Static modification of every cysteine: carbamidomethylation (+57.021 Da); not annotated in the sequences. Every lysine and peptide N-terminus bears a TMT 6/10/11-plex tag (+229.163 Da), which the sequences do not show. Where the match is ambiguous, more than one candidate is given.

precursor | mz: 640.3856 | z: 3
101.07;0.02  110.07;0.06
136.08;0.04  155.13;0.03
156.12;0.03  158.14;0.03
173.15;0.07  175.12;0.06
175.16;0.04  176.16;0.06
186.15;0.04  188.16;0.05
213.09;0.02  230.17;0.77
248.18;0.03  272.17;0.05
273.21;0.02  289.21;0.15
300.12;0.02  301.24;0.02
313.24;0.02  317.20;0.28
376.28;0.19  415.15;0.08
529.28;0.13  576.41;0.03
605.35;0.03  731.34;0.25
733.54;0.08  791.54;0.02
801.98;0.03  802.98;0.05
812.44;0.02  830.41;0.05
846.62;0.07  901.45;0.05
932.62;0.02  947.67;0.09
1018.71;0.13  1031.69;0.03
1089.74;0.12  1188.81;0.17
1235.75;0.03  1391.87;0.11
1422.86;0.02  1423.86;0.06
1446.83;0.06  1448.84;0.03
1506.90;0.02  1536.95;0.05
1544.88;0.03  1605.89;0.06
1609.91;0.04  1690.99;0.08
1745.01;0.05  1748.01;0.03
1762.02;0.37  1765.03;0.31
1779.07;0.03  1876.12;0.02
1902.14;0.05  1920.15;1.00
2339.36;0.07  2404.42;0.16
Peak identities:
| m/z | ion |
|---|---|
| 230.17 | tag ion |
| 317.20 | b1 |
| 731.34 | b5 |
| 376.28 | y1 |
| 1188.81 | y7 |
| 289.21 | a1 |
| 529.28 | b3 |
| 1018.71 | y5 |
| 1089.74 | y6 |
| 947.67 | y4 |
| 733.54 | y2 |
| 415.15 | int PDSD |
| 846.62 | y3 |
| 830.41 | b6 |
| 901.45 | b7 |
| 801.98 | y11^2 |
| 300.12 | int PDS |
Candidate peptides: {"SPDSDVAATLKK": "99%"}
Modified residues: only the fixed ones | Molecular formula: C76[13C]12H150N17[15N]3O26 | Mass error: +0.3 ppm | Source protein: Eukaryotic translation initiation factor 5B (EIF5B, O60841) | Residues: 767-778 | Taxon: Homo sapiens | Precursor neutral mass: 1918.135 Da | Residues whose order the peaks leave open: P2-D3, S4-D5

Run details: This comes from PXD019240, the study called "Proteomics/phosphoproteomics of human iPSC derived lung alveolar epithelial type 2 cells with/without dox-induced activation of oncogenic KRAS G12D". The sample under study is from Homo sapiens. Conditions of this sample: strain: iPSC line with NKX2-1 GFP and SFTPC tdTomato reporters; material: iPSC-derived alveolar epithelial type 2 cells; genotype: doxycycline-inducible KRAS G12D in AAVS1; extract: whole proteome; tmt mix: doxycycline vs vehicle. Cleaved with trypsin. The spectra were recorded on Q Exactive HF-X. Fragment m/z values are singly charged equivalents where a charge could be assigned, and as recorded otherwise.